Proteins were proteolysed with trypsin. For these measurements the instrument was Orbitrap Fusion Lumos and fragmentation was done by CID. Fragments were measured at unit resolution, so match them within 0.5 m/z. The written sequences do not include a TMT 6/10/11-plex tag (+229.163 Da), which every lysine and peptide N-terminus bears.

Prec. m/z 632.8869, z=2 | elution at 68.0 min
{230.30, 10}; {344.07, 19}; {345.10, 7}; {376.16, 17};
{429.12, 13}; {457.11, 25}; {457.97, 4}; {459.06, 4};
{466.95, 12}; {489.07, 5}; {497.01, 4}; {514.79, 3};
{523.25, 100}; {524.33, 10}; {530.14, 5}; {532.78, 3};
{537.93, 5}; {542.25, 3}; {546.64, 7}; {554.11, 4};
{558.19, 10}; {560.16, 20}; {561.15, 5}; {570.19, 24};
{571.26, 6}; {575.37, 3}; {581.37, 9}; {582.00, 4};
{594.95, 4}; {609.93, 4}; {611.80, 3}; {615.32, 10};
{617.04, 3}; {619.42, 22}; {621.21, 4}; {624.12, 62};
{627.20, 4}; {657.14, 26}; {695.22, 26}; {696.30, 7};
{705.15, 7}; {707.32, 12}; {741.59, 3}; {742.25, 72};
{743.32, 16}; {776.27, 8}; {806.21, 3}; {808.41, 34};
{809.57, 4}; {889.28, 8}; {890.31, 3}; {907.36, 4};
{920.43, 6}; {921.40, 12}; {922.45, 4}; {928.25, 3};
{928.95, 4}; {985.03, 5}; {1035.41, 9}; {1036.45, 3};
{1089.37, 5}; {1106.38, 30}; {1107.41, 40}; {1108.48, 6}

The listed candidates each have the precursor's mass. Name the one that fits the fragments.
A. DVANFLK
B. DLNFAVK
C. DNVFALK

C fits best.

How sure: very high, 98%
Fragment annotation: 376.16: y1 | 489.07: y2 | 560.16: y3 | 707.32: y4 | 920.43: y6 | 459.06: b2 | 558.19: b3 | 705.15: b4 | 776.27: b5 | 889.28: b6 | 542.25: y3-H2O | 530.14: a3 | 624.12: prec-H2O 2+ | 561.15: y3 M+1 | 890.31: b6 M+1